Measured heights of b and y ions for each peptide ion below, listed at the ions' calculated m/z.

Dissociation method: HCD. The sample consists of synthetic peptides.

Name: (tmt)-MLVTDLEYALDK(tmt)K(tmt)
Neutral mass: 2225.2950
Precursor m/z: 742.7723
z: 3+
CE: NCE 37
361.211 / 38 "b1"
367.270 / 100 "y2²⁺"
376.276 / 20 "y1"
424.784 / 11 "y3²⁺"
474.295 / 41 "b2"
481.326 / 13 "y4²⁺"
516.845 / 11 "y5²⁺"
573.363 / 33 "b3"
598.376 / 26 "y6²⁺"
662.897 / 8 "y7²⁺"
674.411 / 12 "b4"
719.440 / 40 "y8²⁺"
733.534 / 21 "y2"
776.953 / 9 "y9²⁺"
789.438 / 59 "b5"
827.477 / 26 "y10²⁺"
848.561 / 19 "y3"
877.011 / 22 "y11²⁺"
902.522 / 16 "b6"
926.021 / 7 "b12²⁺"
933.553 / 21 "y12²⁺"
961.645 / 16 "y4"
1031.564 / 34 "b7"
1032.682 / 10 "y5"
1194.628 / 9 "b8"
1195.745 / 11 "y6"
1265.665 / 9 "b9"
1324.788 / 6 "y7"
1378.749 / 3 "b10"
1437.872 / 3 "y8"
1493.776 / 16 "b11"
1552.899 / 4 "y9"
1653.946 / 5 "y10"

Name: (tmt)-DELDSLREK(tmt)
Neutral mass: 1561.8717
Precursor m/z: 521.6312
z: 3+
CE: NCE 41
345.197 / 20 "b1"
376.276 / 28 "y1"
431.271 / 100 "y5²⁺"
474.240 / 38 "b2"
505.318 / 34 "y2"
545.327 / 15 "y7²⁺"
587.324 / 21 "b3"
609.848 / 23 "y8²⁺"
702.351 / 65 "b4"
789.383 / 25 "b5"

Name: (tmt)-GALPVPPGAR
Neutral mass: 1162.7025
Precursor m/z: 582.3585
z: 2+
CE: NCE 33
175.119 / 39 "y1"
246.156 / 2 "y2"
287.192 / 13 "b1"
358.229 / 51 "b2"
400.230 / 6 "y4"
471.313 / 89 "b3"
497.283 / 38 "y5"
596.352 / 5 "y6"
667.434 / 100 "b5"
693.404 / 87 "y7"
764.487 / 1 "b6"
806.488 / 14 "y8"
877.525 / 8 "y9"
918.561 / 3 "b8"
989.598 / 9 "b9"

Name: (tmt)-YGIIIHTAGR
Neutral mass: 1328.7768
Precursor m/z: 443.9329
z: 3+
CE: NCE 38
175.119 / 12 "y1"
232.140 / 4 "y2"
271.146 / 17 "y5²⁺"
303.178 / 16 "y3"
327.688 / 1 "y6²⁺"
393.234 / 8 "b1"
404.225 / 56 "y4"
450.255 / 47 "b2"
541.284 / 41 "y5"
563.339 / 100 "b3"
654.368 / 12 "y6"
676.423 / 48 "b4"
767.452 / 3 "y7"
789.507 / 8 "b5"

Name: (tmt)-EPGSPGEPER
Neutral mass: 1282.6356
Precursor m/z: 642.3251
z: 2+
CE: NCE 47
175.119 / 94 "y1"
304.162 / 2 "y2"
342.669 / 2 "y6²⁺"
359.213 / 100 "b1"
401.214 / 88 "y3"
456.266 / 6 "b2"
513.287 / 12 "b3"
530.257 / 4 "y4"
587.278 / 6 "y5"
600.319 / 28 "b4"
684.331 / 22 "y6"
754.393 / 12 "b6"
771.363 / 4 "y7"
828.385 / 9 "y8"
883.436 / 8 "b7"
925.437 / 58 "y9"

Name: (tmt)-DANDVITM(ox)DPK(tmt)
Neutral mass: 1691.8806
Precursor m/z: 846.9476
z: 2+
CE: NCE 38
345.197 / 10 "b1"
376.276 / 6 "y1"
416.234 / 4 "b2"
473.328 / 100 "y2"
530.277 / 4 "b3"
588.355 / 2 "y3"
645.304 / 33 "b4"
744.373 / 15 "b5"
857.457 / 8 "b6"
958.504 / 2 "b7"
1220.567 / 1 "b9"

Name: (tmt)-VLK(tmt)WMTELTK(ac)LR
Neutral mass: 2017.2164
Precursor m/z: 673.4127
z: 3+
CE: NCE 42
175.119 / 100 "y1"
288.203 / 12 "y2"
329.239 / 78 "b1"
400.294 / 51 "b3²⁺"
442.323 / 39 "b2"
458.309 / 8 "y3"
493.334 / 43 "b4²⁺"
558.854 / 31 "b5²⁺"
559.356 / 36 "y4"
609.378 / 18 "b6²⁺"
672.440 / 41 "y5"
673.899 / 79 "b7²⁺"
730.441 / 34 "b8²⁺"
780.965 / 18 "b9²⁺"
788.958 / 24 "y10²⁺"
801.483 / 19 "y6"
845.500 / 44 "y11²⁺"
902.531 / 48 "y7"
1033.571 / 31 "y8"
1219.650 / 37 "y9"

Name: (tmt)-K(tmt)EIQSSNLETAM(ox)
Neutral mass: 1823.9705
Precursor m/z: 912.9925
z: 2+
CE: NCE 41
166.053 / 39 "y1"
237.090 / 15 "y2"
338.138 / 3 "y3"
566.342 / 31 "b6²⁺"
587.428 / 17 "b1"
623.364 / 100 "b7²⁺"
679.906 / 20 "b8²⁺"
716.471 / 28 "b2"
744.427 / 14 "b9²⁺"
794.951 / 2 "b10²⁺"
829.555 / 13 "b3"
957.613 / 15 "b4"
1044.645 / 7 "b5"
1131.677 / 5 "b6"
1245.720 / 19 "b7"
1358.804 / 3 "b8"
1487.847 / 2 "b9"

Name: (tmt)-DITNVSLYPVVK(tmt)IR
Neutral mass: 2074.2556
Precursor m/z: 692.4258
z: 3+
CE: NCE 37
175.119 / 28 "y1"
288.203 / 4 "y2"
323.234 / 1 "y3²⁺"
345.197 / 39 "b1"
372.768 / 3 "y4²⁺"
458.281 / 25 "b2"
470.829 / 81 "y6²⁺"
552.361 / 34 "y7²⁺"
559.329 / 19 "b3"
608.903 / 7 "y8²⁺"
645.461 / 5 "y3"
652.419 / 9 "y9²⁺"
673.372 / 70 "b4"
701.953 / 3 "y10²⁺"
744.529 / 6 "y4"
758.974 / 4 "y11²⁺"
772.440 / 27 "b5"
809.498 / 8 "y12²⁺"
843.598 / 8 "y5"
859.472 / 47 "b6"
866.040 / 5 "y13²⁺"
894.537 / 5 "b12²⁺"
940.651 / 100 "y6"
951.079 / 7 "b13²⁺"
972.556 / 23 "b7"
1103.714 / 21 "y7"
1135.620 / 9 "b8"
1216.798 / 7 "y8"
1303.830 / 13 "y9"
1402.898 / 2 "y10"
1516.941 / 1 "y11"